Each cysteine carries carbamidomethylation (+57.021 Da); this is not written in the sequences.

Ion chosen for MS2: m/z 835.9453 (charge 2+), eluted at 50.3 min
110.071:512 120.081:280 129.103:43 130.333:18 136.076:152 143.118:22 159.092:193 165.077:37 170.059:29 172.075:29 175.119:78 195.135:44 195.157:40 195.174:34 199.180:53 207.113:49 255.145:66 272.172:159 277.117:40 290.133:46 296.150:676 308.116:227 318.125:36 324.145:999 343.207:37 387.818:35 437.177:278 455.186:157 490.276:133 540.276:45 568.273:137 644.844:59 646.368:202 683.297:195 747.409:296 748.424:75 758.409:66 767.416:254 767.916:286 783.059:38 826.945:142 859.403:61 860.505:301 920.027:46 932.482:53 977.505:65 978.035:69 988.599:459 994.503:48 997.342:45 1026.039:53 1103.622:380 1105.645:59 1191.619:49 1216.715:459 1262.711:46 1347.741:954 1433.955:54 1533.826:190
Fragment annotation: 110.071 = imm. H; 120.081 = imm. F; 159.092 = imm. W; 175.119 = y1; 255.145 = y2-NH3; 272.172 = y2; 290.133 = int(WM-CO); 296.150 = a2; 318.125 = int(WM); 324.145 = b2; 343.207 = y3; 437.177 = b3-H2O; 455.186 = b3; 490.276 = y4; 540.276 = a4; 568.273 = b4; 646.368 = y6; 683.297 = b5; 747.409 = y7; 758.409 = y13-H2O++; 767.416 = y13++; 767.916 = y13++ isotope; 826.945 = p-H2O++; 860.505 = y8; 988.599 = y9; 1103.622 = y10; 1216.715 = y11; 1347.741 = y12; 1533.826 = y13
Candidate: HWMLDKLTGVFAPR [99%]
Modifications: none
Calculated mass: 1669.8763 Da
Error: -0.1 ppm
Matched intensity: 83%
Cleavages seen: 12 of 13
Precursor neutral mass: 1669.876 Da

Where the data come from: The material is from Homo sapiens. Proteolysis: trypsin. Fragment ions were generated by HCD.